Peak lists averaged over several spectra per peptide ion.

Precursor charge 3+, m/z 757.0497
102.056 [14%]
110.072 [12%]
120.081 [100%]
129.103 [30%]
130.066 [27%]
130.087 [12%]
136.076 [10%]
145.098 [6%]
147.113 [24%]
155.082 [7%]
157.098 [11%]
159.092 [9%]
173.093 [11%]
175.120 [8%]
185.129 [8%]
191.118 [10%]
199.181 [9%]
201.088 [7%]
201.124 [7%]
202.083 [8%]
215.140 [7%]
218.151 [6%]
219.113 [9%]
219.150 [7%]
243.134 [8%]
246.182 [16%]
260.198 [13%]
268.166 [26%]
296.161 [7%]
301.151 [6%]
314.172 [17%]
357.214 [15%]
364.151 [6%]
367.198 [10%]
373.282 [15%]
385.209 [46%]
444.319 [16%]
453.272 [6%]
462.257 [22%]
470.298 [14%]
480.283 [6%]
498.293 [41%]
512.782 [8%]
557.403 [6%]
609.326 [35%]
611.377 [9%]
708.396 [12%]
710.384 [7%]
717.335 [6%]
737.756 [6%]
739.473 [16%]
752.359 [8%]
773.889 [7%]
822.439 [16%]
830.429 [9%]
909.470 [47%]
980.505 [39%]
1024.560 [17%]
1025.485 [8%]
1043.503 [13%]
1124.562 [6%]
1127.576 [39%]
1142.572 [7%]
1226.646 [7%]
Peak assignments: 120.081 imm(F); 909.470 y(8); 980.505 y(9); 1127.576 y(10); 609.326 y(5); 129.103 y(1)-H2O; 268.166 b(3)-H2O; 147.113 y(1); 462.257 y(4); 246.182 y(2); 822.439 y(7); 357.214 b(4); 102.056 imm(E); 1043.503 b(11); 708.396 y(6); 130.087 y(1)-NH3; 173.093 b(2); 157.098 int GV; 191.118 int FA-CO; 219.113 int FA; 1025.485 b(11)-H2O; 202.083 int SN; 185.129 int LA; 710.384 b(8)-H2O; 215.140 int TL; 1226.646 y(11); 1142.572 b(12); 296.161 y(5)-H2O(2+); 155.082 b(2)-H2O; 1124.562 b(12)-H2O; 145.098 a(2); 301.151 int SNV; 364.151 int FSE
Putative peptide: ATLATNGVEGEVFASNVFSEVK
Reliability: almost certain, 99%
Chemical formula: C100H157N25O35
Bond coverage: 12 of 21

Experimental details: Organism: Escherichia coli. The peptide ions were fragmented by HCD.